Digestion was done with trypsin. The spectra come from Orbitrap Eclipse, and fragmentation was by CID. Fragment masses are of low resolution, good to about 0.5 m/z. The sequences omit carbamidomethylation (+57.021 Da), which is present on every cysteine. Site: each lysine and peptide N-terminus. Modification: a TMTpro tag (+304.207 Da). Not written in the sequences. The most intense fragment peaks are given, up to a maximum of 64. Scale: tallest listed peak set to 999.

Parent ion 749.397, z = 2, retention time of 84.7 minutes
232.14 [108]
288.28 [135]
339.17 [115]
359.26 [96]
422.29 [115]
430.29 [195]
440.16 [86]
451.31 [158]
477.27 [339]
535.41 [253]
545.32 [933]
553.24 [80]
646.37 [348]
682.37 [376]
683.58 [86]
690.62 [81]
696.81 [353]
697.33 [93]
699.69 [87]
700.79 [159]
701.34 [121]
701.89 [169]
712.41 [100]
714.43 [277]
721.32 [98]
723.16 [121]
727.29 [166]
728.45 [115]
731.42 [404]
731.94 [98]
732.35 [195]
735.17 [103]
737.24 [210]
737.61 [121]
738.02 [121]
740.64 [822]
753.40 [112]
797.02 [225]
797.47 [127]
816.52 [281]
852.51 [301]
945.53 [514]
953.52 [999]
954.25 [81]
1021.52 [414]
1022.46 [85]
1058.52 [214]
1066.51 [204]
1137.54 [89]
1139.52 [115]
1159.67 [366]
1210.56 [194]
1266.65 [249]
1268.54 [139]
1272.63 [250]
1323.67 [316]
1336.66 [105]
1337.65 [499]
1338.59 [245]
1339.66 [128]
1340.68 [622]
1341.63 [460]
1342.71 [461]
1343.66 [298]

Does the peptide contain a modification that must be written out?
No, nothing to report.

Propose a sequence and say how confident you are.
GDFLTDLAEGR
Conf.: very strong, 99%

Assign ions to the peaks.
y2+	232.14
b2+	477.27
y5+	545.32
precursor-H2O++	740.64
b6+	953.52
y9+	1021.52
y9+ 13C	1022.46
b7+	1066.51
b8+	1137.54
b9+	1266.65
b10+	1323.67

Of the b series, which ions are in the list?
b2, b6, b7, b8, b9 and b10.

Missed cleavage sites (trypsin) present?
Zero missed sites.